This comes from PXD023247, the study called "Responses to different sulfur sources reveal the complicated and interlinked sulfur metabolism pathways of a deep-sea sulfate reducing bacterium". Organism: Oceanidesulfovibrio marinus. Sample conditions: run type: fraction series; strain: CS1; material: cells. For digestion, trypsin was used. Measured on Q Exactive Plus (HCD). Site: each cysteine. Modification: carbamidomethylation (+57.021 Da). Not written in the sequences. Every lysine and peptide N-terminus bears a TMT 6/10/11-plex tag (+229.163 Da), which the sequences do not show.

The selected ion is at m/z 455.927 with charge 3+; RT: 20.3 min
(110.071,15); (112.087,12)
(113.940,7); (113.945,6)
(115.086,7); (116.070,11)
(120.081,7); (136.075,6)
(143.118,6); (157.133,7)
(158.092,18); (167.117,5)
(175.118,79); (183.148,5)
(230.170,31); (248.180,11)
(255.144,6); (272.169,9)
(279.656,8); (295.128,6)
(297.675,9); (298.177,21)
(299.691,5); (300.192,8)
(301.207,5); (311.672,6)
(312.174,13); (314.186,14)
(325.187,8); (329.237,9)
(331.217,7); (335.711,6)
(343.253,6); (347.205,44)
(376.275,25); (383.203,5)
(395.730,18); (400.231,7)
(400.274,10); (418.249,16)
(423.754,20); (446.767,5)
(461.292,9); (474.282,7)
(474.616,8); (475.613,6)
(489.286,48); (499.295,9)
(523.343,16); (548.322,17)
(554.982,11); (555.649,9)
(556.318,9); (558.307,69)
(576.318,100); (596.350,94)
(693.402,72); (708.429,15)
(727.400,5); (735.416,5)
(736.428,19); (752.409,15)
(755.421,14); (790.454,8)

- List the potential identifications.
  1) TSASPPPLNPR: 0.99

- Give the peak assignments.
  112.087	Imm-R-17
158.092	y1-17
175.118	y1
230.170	intact tag
255.144	y2-17
272.169	y2
325.187	int PLN
331.217	b1
347.205	y6^2+
395.730	y7^2+
418.249	b2
461.292	a3
489.286	b3
499.295	y4
548.322	a4
558.307	b4-18
576.318	b4
596.350	y5
693.402	y6
752.409	b6-18
790.454	y7

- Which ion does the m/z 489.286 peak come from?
  m/z 489.286: b3, the first 3 residues (TSA), charge 1+.